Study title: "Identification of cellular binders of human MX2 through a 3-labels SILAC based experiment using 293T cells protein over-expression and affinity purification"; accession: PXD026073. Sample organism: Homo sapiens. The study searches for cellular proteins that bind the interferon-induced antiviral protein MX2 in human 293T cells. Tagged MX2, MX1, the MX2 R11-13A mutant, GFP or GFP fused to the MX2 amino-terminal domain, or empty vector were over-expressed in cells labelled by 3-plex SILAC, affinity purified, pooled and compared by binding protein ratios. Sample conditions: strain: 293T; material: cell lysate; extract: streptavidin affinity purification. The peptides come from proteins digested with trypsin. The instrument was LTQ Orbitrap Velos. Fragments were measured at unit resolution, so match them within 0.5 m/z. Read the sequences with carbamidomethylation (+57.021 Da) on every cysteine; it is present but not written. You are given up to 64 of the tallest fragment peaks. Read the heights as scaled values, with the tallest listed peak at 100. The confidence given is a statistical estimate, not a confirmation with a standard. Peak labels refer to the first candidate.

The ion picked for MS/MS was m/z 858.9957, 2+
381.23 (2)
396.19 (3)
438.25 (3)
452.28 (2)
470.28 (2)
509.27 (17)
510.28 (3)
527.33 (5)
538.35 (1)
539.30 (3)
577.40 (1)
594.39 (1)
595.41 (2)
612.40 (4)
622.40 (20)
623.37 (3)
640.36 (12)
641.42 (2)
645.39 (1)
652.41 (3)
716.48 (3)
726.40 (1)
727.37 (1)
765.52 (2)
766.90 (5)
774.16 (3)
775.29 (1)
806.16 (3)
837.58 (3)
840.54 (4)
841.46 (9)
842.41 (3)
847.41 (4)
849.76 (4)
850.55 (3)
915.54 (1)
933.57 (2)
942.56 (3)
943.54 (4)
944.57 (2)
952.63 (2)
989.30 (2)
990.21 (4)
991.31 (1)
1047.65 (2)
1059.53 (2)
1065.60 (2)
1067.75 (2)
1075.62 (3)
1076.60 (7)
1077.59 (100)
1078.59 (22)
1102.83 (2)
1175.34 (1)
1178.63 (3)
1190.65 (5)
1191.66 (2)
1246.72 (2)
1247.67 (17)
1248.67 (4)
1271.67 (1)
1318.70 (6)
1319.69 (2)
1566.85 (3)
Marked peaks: 539.30 [y4] | 652.41 [y5 +I] | 1077.59 [y9] | 1190.65 [y10 +I] | 1247.67 [y11 +G] | 1318.70 [y12 +A] | 716.48 [y13^2 +I] | 766.90 [y14^2 +T] | 470.28 [b5] | 527.33 [b6 +G] | 640.36 [b7 +I] | 1065.60 [b11] | 1178.63 [b12 +I] | 1566.85 [b15 +ECV] | 381.23 [b4-H2O] | 452.28 [b5-H2O] | 509.27 [b6-H2O] | 622.40 [b7-H2O] | 847.41 [b9-H2O] | 1047.65 [b11-H2O] | 612.40 [a7] | 837.58 [a9] | 641.42 [b7 isotope] | 1078.59 [y9 isotope] | 1191.66 [y10 isotope] | 1248.67 [y11 isotope] | 1319.69 [y12 isotope]
Possible identities:
1. AITIAGIPQSIIECVK(+4.03) (prob. 99%)
PTMs: a SILAC label on K16 | Elemental formula: C76H129[2H]4N19O23S | Calculated monoisotopic mass: 1715.9793 Da | Matched intensity: 73% | Bonds covered: 9 of 15 | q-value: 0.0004 | From protein: Poly(rC)-binding protein 2 (PCBP2, Q15366) | Protein positions: 145-160 | Neutral mass: 1715.977 Da